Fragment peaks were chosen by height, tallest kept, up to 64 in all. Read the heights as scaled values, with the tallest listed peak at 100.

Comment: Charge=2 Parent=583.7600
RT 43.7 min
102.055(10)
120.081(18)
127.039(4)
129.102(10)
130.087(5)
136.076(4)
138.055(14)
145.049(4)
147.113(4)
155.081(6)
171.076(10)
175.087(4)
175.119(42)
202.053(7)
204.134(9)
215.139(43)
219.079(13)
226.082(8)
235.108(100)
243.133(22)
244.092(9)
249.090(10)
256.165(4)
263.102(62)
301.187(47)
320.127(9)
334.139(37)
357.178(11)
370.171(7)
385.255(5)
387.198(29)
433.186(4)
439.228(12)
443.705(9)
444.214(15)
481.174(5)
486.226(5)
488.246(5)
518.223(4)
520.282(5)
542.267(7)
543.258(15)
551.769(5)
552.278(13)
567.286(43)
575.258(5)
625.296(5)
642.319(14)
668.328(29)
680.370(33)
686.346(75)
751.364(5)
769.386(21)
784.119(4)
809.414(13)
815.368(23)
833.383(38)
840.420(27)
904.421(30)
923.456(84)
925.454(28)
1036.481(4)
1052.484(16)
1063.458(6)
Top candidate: DFAM[Oxidation]TPTPDR (99%)
Mods: oxidation on M4
Chemical formula: C49H75N13O18S
Calculated mass: 1165.5074 Da
Mass error: -1.7 ppm
Explained intensity: 54%
Cleavages seen: 6 of 9
From protein: Dynein heavy chain at 62B (Dhc62B, Q7KVA7)
Protein positions: 1629-1638
Organism: Drosophila melanogaster
Neutral mass: 1165.505 Da
Stretches of unproven order: D1-F2, T5-P6, P8-D9
Interpreted peaks:
102.055(10) [unassigned]
120.081(18) [F immonium]
127.039(4) [unassigned]
129.102(10) [unassigned]
130.087(5) [unassigned]
136.076(4) [unassigned]
138.055(14) [unassigned]
145.049(4) [unassigned]
147.113(4) [unassigned]
155.081(6) [unassigned]
171.076(10) [unassigned]
175.087(4) [unassigned]
175.119(42) [y1]
202.053(7) [unassigned]
204.134(9) [unassigned]
215.139(43) [unassigned]
219.079(13) [int. AM[Oxidation]]
226.082(8) [unassigned]
235.108(100) [a2]
243.133(22) [unassigned]
244.092(9) [unassigned]
249.090(10) [int. M[Oxidation]T]
256.165(4) [unassigned]
263.102(62) [b2]
301.187(47) [unassigned]
320.127(9) [int. AM[Oxidation]T]
334.139(37) [b3]
357.178(11) [unassigned]
370.171(7) [y3-17]
385.255(5) [unassigned]
387.198(29) [y3]
433.186(4) [unassigned]
439.228(12) [unassigned]
443.705(9) [y8-18^2]
444.214(15) [unassigned]
481.174(5) [b4]
486.226(5) [unassigned]
488.246(5) [y4]
518.223(4) [b5-64]
520.282(5) [unassigned]
542.267(7) [unassigned]
543.258(15) [unassigned]
551.769(5) [unassigned]
552.278(13) [unassigned]
567.286(43) [y5-18]
575.258(5) [unassigned]
625.296(5) [unassigned]
642.319(14) [unassigned]
668.328(29) [y6-18]
680.370(33) [unassigned]
686.346(75) [y6]
751.364(5) [unassigned]
769.386(21) [y7-64]
784.119(4) [unassigned]
809.414(13) [unassigned]
815.368(23) [y7-18]
833.383(38) [y7]
840.420(27) [y8-64]
904.421(30) [y8]
923.456(84) [unassigned]
925.454(28) [unassigned]
1036.481(4) [unassigned]
1052.484(16) [unassigned]
1063.458(6) [unassigned]

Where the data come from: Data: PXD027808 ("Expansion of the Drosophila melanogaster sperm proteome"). The sample was sourced from Drosophila melanogaster. The sample: strain: w1118; material: sperm from seminal vesicles; time: 7 days old; medium: cornmeal medium. Digestion enzyme: trypsin. Data acquired on Q Exactive.